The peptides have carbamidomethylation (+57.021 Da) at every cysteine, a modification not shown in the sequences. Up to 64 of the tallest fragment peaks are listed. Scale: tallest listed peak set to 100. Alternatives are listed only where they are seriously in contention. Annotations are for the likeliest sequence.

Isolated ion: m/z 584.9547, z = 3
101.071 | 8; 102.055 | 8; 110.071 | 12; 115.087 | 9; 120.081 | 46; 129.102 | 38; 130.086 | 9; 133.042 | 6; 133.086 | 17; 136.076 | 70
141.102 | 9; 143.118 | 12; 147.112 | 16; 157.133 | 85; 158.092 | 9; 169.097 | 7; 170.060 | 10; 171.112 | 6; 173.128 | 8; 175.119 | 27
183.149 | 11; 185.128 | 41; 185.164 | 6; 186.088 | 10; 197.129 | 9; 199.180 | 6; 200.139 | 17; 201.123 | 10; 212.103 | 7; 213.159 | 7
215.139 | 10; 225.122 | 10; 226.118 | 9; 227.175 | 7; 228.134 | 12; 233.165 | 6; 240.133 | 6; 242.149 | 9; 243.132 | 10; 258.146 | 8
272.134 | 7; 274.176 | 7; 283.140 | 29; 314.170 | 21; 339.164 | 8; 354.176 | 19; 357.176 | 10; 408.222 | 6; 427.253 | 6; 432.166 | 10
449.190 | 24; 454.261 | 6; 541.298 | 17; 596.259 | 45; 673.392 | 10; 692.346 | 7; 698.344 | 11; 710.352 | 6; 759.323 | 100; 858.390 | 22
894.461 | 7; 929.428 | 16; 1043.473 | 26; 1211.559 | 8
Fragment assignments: y1 +R = 175.119 | y3 +CN = 449.190 | y4 +F = 596.259 | y5 +Y = 759.323 | y6 +V = 858.390 | y7 +A = 929.428 | y8 +N = 1043.473 | y10 +PA = 1211.559 | b2 +AI = 185.128 | b3 +E = 314.170 | b4 +L = 427.253 | b5 +N = 541.298 | b9 = 894.461 | y1-17 = 158.092 | y2-17 = 272.134 | y3-17 = 432.166 | a2 = 157.133 | int PA-28 = 141.102 | int AV-28 = 143.118 | int PA = 169.097 | int AV = 171.112 | int AN = 186.088 | int LN-28 = 200.139 | int NP = 212.103 | int IE-28 = 215.139 | int IE-18 = 225.122 | int LN = 228.134 | int IE = 243.132 | int NPA = 283.140 | int ELN-18 = 339.164 | int PANA = 354.176 | int ELN = 357.176 | imm. E = 102.055 | imm. F = 120.081 | imm. C(cam) = 133.042 | imm. Y = 136.076
Proposed peptide: AIELNPANAVYFCNR at M+1 (90%)
Formula: C77H118N22O23S
Monoisotopic mass: 1750.8461 Da
Cleavages seen: 11 of 14
Source protein: Small glutamine-rich tetratricopeptide repeat-containing protein alpha (SGTA, O43765)
Residues whose order the peaks leave open: A1-I2, P6-A7, C13-N14

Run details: The sample was obtained from Homo sapiens. Recorded for this sample: material: liver tissue; method: LC-MS/MS, Q Exactive HF. Proteolysis was carried out with trypsin. The spectra were recorded with HCD fragmentation.